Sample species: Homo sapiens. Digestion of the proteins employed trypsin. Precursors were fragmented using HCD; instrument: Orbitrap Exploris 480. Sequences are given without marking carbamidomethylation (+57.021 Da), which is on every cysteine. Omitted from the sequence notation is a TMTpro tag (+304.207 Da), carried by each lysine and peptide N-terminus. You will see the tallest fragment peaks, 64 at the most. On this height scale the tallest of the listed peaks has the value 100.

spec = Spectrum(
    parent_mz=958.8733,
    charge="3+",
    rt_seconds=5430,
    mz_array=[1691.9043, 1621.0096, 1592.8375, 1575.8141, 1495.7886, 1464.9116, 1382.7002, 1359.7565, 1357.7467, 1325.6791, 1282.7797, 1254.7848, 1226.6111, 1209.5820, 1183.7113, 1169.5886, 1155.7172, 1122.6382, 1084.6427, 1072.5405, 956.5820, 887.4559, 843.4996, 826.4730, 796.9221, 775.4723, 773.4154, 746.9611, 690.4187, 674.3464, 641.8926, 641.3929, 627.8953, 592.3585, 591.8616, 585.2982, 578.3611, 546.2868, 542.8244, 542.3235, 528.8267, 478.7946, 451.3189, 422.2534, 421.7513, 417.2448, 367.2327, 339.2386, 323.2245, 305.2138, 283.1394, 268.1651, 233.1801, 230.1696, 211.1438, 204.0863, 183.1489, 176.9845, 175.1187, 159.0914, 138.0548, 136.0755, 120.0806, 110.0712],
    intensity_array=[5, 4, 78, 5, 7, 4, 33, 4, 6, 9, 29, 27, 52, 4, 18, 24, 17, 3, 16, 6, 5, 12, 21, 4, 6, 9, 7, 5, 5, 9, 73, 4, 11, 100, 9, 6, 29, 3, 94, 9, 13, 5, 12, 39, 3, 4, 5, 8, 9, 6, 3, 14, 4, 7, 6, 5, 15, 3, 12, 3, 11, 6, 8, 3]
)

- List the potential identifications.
  * RLPGDIQVVPIGVGPNANVQELER | almost certain

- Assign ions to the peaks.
  m/z 175.1187: y1
m/z 183.1489: int. LP-CO
m/z 211.1438: int. LP
m/z 268.1651: int. LPG
m/z 283.1394: int. PNA
m/z 305.2138: cleaved tag
m/z 367.2327: int. VPIG
m/z 417.2448: y3
m/z 422.2534: b5++
m/z 478.7946: b6++
m/z 542.8244: b7++
m/z 546.2868: y4
m/z 585.2982: y10++
m/z 592.3585: b8++
m/z 641.8926: b9++
m/z 674.3464: y5
m/z 690.4187: b10++
m/z 746.9611: b11++
m/z 773.4154: y6
m/z 775.4723: b12++
m/z 796.9221: y15++
m/z 826.4730: b5-NH3
m/z 843.4996: b5
m/z 887.4559: y7
m/z 956.5820: b6
m/z 1072.5405: y9
m/z 1084.6427: b7
m/z 1155.7172: a8
m/z 1169.5886: y10
m/z 1183.7113: b8
m/z 1209.5820: y11-NH3
m/z 1226.6111: y11
m/z 1254.7848: a9
m/z 1282.7797: b9
m/z 1325.6791: y12
m/z 1382.7002: y13
m/z 1495.7886: y14
m/z 1575.8141: y15-NH3
m/z 1592.8375: y15
m/z 1691.9043: y16

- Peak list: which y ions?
  y1, y3, y4, y5, y6, y7, y9, y10, y11, y12, y13, y14, y15 and y16.

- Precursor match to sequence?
  The calculated m/z equals 958.8755; accordingly, the error equals -2.3 ppm.